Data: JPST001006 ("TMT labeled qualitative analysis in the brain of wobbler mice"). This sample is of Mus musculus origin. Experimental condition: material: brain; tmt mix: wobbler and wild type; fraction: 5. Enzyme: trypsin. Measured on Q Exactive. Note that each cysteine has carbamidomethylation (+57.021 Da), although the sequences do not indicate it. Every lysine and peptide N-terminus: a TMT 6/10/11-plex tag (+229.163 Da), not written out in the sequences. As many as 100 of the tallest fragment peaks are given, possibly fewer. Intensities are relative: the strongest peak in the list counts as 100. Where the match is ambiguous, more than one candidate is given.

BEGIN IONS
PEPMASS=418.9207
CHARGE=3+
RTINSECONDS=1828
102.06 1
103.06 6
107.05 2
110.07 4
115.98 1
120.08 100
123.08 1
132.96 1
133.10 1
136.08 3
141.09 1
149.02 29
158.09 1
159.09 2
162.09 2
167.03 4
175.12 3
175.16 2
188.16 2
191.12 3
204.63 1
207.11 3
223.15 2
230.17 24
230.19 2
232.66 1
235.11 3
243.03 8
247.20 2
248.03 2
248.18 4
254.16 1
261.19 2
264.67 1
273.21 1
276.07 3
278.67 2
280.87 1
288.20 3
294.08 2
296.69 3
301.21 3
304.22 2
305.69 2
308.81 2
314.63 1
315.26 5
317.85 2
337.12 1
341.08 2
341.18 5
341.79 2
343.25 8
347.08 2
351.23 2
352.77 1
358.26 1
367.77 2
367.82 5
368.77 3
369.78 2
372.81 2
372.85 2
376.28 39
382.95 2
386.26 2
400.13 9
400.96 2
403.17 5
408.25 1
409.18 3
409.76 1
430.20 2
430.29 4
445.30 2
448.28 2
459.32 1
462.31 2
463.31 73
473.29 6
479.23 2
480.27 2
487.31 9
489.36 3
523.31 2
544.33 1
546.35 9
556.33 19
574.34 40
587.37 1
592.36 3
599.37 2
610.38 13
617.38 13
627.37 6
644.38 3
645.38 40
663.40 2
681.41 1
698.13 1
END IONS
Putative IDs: {"ISGSAFSK": "99%"}
Modified residues: only the fixed ones | Chemical formula: C51[13C]8H97N11[15N]2O16 | Bonds covered: 7 of 7 | Measured neutral mass: 1253.740 Da | Order taken from the database: none
Annotation: 376.28 = y1, 463.31 = y2, 610.38 = y3, 305.69 = y3^2, 681.41 = y4, 343.25 = b1, 430.29 = b2, 487.31 = b3, 574.34 = b4, 645.38 = b5, 445.30 = y2-H2O, 223.15 = y2-H2O^2, 592.36 = y3-H2O, 296.69 = y3-H2O^2, 663.40 = y4-H2O, 556.33 = b4-H2O, 627.37 = b5-H2O, 315.26 = a1, 459.32 = a3, 546.35 = a4, 617.38 = a5, 207.11 = FS-CO internal, 235.11 = FS internal, 120.08 = imm. F, 230.17 = tag ion